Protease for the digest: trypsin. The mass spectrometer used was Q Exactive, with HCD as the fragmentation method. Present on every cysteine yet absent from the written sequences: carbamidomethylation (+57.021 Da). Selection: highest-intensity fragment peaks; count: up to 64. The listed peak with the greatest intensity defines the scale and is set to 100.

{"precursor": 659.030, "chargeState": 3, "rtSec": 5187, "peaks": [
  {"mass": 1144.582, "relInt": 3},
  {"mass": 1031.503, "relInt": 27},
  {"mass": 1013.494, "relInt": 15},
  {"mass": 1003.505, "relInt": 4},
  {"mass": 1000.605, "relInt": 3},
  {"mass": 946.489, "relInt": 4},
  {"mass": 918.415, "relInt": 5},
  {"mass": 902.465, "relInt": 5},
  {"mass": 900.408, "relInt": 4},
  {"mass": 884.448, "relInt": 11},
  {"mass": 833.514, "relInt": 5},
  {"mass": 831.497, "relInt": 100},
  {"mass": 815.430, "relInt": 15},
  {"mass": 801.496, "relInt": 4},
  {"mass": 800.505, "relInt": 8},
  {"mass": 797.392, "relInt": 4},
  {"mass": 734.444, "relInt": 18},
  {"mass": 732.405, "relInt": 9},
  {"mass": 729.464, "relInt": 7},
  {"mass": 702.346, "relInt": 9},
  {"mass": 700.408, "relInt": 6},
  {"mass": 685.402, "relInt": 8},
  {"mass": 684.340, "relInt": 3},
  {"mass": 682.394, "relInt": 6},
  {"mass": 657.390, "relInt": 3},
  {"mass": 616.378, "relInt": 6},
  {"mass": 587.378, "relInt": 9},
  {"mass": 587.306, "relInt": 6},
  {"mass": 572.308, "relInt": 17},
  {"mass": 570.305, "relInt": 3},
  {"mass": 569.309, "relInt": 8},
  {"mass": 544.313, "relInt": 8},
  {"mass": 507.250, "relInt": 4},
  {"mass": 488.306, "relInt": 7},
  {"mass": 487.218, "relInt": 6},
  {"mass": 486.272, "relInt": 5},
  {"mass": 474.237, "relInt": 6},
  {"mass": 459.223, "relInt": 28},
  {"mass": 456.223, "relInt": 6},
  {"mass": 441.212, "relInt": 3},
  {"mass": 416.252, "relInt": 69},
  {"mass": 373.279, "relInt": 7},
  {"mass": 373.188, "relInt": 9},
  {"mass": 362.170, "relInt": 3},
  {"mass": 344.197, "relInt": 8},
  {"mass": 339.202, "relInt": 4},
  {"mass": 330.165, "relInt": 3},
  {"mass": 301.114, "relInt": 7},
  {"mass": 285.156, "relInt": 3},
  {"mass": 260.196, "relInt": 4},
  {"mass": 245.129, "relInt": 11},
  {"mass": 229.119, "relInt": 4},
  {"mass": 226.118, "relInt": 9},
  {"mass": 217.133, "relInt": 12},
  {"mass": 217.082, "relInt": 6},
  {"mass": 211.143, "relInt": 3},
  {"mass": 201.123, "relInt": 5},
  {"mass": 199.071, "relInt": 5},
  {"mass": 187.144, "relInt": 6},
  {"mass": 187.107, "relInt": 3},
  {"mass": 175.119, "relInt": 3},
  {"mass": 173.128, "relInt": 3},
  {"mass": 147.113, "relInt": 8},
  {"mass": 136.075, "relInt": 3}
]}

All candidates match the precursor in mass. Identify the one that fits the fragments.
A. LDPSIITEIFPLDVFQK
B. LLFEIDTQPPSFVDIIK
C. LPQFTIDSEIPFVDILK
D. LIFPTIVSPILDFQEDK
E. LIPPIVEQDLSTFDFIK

Candidate C. Count of matched b and y ions: 2 for A, 8 for B, 17 for C, 1 for D and 2 for E.

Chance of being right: 0.99
What each peak is: 147.113: y1, 187.144: y3^2, 199.071: internal SE-H2O, 201.123: internal ID-CO, 211.143: b2, 217.082: internal SE, 217.133: internal PF-CO, 226.118: internal PQ, 229.119: internal ID, 245.129: internal PF, 260.196: y2, 330.165: internal TID, 339.202: b3, 344.197: internal PFV, 362.170: internal FVD, 373.188: internal PQF, 373.279: y3, 416.252: y7^2, 459.223: internal PFVD, 474.237: internal PQFT, 486.272: b4, 488.306: y4, 569.309: b5-H2O, 572.308: internal PFVDI, 587.378: y5, 682.394: b6-H2O, 700.408: b6, 702.346: internal PQFTID, 734.444: y6, 815.430: b7, 831.497: y7, 884.448: b8-H2O, 902.465: b8, 1003.505: a9, 1013.494: b9-H2O, 1031.503: b9, 1144.582: b10